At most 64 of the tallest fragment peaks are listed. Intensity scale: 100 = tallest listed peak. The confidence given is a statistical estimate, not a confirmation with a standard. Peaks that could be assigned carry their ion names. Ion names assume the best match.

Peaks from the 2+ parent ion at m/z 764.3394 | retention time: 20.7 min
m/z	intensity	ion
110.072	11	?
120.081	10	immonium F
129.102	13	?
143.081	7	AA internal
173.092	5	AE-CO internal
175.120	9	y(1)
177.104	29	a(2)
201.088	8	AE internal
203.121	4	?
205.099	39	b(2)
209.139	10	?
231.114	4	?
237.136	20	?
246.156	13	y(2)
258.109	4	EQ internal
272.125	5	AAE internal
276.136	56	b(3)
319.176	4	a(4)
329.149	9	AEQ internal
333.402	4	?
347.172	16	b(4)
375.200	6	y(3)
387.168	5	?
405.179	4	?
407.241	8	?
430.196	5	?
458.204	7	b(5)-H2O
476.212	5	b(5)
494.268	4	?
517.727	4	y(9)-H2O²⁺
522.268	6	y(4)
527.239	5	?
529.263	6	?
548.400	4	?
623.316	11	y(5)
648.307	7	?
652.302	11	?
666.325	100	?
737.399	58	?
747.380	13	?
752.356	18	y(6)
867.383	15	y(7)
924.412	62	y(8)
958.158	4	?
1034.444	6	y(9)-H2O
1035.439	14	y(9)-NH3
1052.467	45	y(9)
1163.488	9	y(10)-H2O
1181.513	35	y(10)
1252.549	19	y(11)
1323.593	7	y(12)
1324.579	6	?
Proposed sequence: GFAAEQGDETFEAR (prob. 90%)
Elemental formula: C65H94N18O25
Bonds covered: 12 of 13
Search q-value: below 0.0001
Protein: Phosphate uptake regulator PhoU (C3Y92_05230, A0A4P6HJB1)
Observed mass: 1526.664 Da
Residues whose order the peaks leave open: G1-F2

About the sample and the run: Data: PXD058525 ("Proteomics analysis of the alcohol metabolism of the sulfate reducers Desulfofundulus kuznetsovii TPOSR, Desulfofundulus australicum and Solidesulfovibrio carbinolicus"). The sample: material: cells; genotype: wild type; treatment: electron donor: ethanol; dose: 20 mM; medium: sulfate basal medium with cobalt and vitamin B12; time: mid-exponential phase. Cleavage enzyme: trypsin. The spectra come from Orbitrap Exploris 480, and fragmentation was by HCD.